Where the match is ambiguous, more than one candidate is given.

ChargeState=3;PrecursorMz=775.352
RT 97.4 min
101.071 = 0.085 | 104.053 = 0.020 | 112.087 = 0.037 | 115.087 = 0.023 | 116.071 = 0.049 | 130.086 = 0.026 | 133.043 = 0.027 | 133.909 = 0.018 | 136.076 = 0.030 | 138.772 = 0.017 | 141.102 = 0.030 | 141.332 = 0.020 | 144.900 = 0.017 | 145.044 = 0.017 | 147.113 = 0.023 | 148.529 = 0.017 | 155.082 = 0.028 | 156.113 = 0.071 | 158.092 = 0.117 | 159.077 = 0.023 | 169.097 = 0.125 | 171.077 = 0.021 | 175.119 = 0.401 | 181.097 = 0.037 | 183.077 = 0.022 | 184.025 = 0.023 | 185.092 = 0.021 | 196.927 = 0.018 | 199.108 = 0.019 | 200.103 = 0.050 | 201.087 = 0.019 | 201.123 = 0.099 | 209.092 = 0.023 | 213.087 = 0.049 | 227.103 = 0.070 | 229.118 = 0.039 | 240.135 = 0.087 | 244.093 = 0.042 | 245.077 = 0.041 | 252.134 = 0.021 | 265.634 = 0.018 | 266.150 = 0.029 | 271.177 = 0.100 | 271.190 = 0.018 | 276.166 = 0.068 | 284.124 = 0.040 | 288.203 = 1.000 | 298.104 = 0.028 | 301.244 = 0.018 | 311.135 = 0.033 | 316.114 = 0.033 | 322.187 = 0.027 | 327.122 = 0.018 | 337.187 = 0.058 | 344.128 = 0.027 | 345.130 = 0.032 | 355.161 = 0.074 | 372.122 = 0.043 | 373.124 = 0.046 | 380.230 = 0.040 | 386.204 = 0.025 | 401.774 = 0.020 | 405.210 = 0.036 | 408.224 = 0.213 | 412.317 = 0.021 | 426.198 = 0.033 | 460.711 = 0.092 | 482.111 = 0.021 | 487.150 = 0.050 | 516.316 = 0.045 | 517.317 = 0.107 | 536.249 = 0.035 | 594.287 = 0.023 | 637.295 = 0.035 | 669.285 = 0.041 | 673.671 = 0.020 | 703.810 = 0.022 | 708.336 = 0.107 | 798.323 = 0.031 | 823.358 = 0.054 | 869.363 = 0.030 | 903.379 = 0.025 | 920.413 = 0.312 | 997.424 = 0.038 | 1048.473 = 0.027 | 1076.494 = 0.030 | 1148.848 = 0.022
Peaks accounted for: 175.119 (y1 +R); 276.166 (y2 +T); 405.210 (y3 +E); 536.249 (y4 +M); 637.295 (y5 +T); 708.336 (y6 +A); 823.358 (y7 +N(deam)); 920.413 (y8 +P); 460.711 (y8 2+); 1048.473 (y9 +Q); 169.097 (b2 +PA); 266.150 (b3 +P); 337.187 (b4 +A); 408.224 (b5 +A); 1076.494 (b11); 158.092 (y1-NH3); 903.379 (y8-NH3); 141.102 (a2); 380.230 (a5); 240.135 (APA internal); 284.124 (PN(deam)A internal); 298.104 (DEA-H2O internal); 316.114 (DEA internal); 355.161 (PEQ internal); 426.198 (APEQ internal); 594.287 (PAAPEQ internal); 669.285 (PEQAQD internal); 101.071 (Q immonium); 104.053 (M immonium); 112.087 (R-NH3 immonium)
Rank 1: PAPAAPEQAQDEAQPN(deam)ATMETR (confidence 99%)
Modified residues: deamidation on N16
Calculated mass: 2323.0387 Da
Cleavages seen: 14 of 21
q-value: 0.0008
Protein match: BMA-UNC-87, isoform b (Bma-unc-87, A0A5S6PJF5)
Organism: Brugia malayi
Observed mass: 2323.034 Da

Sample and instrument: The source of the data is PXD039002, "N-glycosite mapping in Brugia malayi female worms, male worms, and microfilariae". Species of origin: Brugia malayi. Conditions of this sample: material: whole worms; time: adult male; treatment: PNGase F deglycosylation in 18O water; extract: total tryptic peptides (no enrichment). The digesting enzyme was trypsin. Tandem mass spectra were obtained on Q Exactive.